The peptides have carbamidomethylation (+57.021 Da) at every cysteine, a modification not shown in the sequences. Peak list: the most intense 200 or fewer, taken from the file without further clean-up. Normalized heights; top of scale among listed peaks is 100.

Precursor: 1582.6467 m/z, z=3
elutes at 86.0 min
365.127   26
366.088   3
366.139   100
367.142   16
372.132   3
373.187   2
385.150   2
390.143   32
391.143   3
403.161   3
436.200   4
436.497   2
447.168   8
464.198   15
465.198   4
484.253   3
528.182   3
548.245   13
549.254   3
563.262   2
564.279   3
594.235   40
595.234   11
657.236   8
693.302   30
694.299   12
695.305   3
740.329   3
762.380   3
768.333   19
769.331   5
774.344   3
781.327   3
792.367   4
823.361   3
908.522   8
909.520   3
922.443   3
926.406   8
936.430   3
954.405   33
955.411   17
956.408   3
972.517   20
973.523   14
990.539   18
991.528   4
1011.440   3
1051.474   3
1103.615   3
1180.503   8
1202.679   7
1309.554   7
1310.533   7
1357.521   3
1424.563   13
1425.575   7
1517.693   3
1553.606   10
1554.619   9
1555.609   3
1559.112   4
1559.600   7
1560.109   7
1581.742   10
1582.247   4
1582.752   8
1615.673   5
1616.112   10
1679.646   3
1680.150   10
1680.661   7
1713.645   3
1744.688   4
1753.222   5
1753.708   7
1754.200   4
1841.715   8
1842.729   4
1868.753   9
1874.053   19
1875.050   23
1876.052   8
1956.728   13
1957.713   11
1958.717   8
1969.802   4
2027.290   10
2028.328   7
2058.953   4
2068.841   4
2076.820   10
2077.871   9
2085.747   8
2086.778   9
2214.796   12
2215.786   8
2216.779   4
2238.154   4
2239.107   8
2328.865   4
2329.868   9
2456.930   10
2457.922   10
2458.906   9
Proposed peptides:
1. DTWVEHWPEEDECQDEENQKQ[+0.9840]CQ[+0.9840]DLGAFTESMVVFGCPN, 50%
2. DTWVEHWPEEDECQDEENQ[+0.9840]KQCQ[+0.9840]DLGAFTESMVVFGCPN, 15%
3. DTWVEHWPEEDECQDEENQ[+0.9840]KQ[+0.9840]CQDLGAFTESMVVFGCPN, 5%
4. DTWVEHWPEEDECQDEEN[+0.9840]QKQCQ[+0.9840]DLGAFTESMVVFGCPN, 5%
Ions assigned (first sequence): {"390.143": "y3", "447.168": "y4", "594.235": "y5", "693.302": "y6", "792.367": "y7", "403.161": "b3", "768.333": "b6", "954.405": "b7", "1051.474": "b8", "1180.503": "b9", "1309.554": "b10", "1424.563": "b11", "1553.606": "b12", "1713.645": "b13", "1841.715": "b14", "1956.728": "b15", "2085.747": "b16", "2214.796": "b17", "2328.865": "b18", "2456.930": "b19", "1357.521": "b21^2", "1616.112": "b25^2", "1680.150": "b27^2", "1868.753": "b30^2", "2027.290": "b33^2", "2076.820": "b34^2", "372.132": "y3-18", "385.150": "b3-18", "1744.688": "b28-18^2", "365.127": "FGC internal", "464.198": "VFGC internal", "465.198": "FTES internal", "391.143": "y3 iso1", "595.234": "y5 iso1", "694.299": "y6 iso1", "695.305": "y6 iso2", "769.331": "b6 iso1", "955.411": "b7 iso1", "956.408": "b7 iso2", "1425.575": "b11 iso1", "1554.619": "b12 iso1", "1555.609": "b12 iso2", "1680.661": "b27^2 iso1", "1842.729": "b14 iso1", "2215.786": "b17 iso1", "2216.779": "b17 iso2", "2329.868": "b18 iso1", "2457.922": "b19 iso1", "2458.906": "b19 iso2"}

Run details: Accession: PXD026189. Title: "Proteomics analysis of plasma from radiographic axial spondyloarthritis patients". Sample from Homo sapiens. Experimental condition: material: depleted plasma; time: baseline; treatment: none (pre-treatment); clinical group: axial spondyloarthritis, responder. The proteins were cleaved with trypsin. The experiment used Q Exactive HF as its mass spectrometer.